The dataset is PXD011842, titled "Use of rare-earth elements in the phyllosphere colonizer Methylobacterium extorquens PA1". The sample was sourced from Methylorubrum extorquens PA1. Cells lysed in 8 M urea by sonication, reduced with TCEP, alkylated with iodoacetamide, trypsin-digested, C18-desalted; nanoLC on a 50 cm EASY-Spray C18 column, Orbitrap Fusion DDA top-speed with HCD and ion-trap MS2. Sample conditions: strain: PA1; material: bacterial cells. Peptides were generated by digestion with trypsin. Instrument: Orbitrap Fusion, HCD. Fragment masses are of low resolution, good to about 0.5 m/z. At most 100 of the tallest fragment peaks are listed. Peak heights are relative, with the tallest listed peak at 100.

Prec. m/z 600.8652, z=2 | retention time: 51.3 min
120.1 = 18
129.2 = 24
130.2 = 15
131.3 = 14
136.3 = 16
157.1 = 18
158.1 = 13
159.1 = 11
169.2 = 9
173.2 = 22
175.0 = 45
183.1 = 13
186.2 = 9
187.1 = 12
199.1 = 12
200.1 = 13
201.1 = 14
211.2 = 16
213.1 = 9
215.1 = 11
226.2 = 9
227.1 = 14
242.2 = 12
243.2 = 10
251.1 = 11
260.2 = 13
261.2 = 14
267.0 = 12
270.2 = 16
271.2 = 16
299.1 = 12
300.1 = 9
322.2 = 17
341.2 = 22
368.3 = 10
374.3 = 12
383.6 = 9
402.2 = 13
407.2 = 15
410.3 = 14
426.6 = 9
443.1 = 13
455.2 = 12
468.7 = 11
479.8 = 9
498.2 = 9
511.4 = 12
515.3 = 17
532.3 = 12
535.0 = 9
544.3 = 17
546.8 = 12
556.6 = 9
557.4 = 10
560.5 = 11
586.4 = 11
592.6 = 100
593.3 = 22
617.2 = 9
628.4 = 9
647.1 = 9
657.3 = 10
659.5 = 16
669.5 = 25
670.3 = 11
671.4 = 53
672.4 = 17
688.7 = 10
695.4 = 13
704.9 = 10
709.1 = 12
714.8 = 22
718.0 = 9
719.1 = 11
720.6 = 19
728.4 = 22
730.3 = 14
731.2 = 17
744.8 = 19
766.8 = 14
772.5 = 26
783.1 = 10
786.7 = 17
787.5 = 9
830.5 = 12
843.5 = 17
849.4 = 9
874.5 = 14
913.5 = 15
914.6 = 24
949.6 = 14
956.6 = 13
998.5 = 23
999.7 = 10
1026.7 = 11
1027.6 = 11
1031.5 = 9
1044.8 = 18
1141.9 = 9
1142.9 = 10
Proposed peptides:
1. RAVSAALPFIR [99%]
Calculated mass: 1199.7139 Da | Precursor error: +1.6 ppm | Intensity explained: 16% | Bond coverage: 5 of 10 | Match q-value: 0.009 | Precursor neutral mass: 1199.716 Da | Residues the ladder does not order: A2-V3, S4-L7, P8-F9
Peak annotations: 175.0 y1 | 532.3 y4 | 874.5 y8 | 1044.8 y10 | 669.5 b7 | 913.5 b9 | 1026.7 b10 | 211.2 b2-17 | 129.2 a1 | 200.1 a2 | 299.1 a3 | 120.1 imm. F | 670.3 b7 13C